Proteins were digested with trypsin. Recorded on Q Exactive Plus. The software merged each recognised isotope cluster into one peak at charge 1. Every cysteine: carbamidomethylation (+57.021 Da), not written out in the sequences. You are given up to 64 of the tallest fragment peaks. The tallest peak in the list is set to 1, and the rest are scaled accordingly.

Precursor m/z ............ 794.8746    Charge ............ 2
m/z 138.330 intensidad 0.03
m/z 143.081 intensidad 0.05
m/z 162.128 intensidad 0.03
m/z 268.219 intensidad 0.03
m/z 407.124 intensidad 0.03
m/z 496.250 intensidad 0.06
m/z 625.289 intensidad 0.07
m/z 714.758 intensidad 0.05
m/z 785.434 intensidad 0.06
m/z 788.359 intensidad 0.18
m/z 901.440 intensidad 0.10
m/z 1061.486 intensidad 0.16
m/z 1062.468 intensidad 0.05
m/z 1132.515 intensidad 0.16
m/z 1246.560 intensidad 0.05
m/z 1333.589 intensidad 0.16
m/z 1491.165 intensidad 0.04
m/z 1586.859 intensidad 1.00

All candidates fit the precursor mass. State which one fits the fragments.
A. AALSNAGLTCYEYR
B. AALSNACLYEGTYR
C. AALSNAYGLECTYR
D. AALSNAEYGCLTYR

Candidate B: AALSNACLYEGTYR.

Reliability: 99%
Peak assignments: b2 = 143.081, y4 = 496.250, y5 = 625.289, y6 = 788.359, y7 = 901.440, y8 = 1061.486, y9 = 1132.515, y10 = 1246.560, y11 = 1333.589